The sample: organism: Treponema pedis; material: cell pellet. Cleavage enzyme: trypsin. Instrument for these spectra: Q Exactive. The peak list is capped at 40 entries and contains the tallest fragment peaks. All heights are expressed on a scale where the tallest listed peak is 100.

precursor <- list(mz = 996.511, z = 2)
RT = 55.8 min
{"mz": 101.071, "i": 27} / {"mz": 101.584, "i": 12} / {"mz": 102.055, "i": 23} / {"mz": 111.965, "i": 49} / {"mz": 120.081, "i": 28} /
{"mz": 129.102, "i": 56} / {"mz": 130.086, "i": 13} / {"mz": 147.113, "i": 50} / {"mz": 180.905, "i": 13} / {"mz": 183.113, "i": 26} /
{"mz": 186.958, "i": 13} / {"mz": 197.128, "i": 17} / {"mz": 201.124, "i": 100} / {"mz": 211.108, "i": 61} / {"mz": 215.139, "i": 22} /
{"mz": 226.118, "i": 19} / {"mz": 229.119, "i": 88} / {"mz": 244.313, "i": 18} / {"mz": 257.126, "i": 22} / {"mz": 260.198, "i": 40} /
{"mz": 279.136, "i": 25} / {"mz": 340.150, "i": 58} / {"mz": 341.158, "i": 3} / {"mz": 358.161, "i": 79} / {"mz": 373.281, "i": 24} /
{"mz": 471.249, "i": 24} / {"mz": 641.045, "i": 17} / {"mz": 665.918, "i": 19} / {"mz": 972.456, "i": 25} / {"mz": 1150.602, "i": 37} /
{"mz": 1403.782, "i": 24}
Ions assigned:
* 147.113 = y(1)
* 260.198 = y(2)
* 373.281 = y(3)
* 1150.602 = y(10)
* 229.119 = b(2)
* 358.161 = b(3)
* 471.249 = b(4)
* 129.102 = y(1)-H2O
* 130.086 = y(1)-NH3
* 211.108 = b(2)-H2O
* 340.150 = b(3)-H2O
* 102.055 = a(1)
* 201.124 = a(2)
* 257.126 = int(GAQ)
* 101.071 = Q immonium
* 120.081 = F immonium
Rank 1: EVELENKFENMGAQLLK (confidence 90%)
PTMs: none | Monoisotopic mass: 1991.0034 Da | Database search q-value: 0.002 | Protein: Chaperonin GroEL (groEL, S5ZQ70) | Location: 58-74 | Neutral mass: 1991.007 Da | Order not fixed by the main ion series: E1-V2, E5-K7, F8-Q14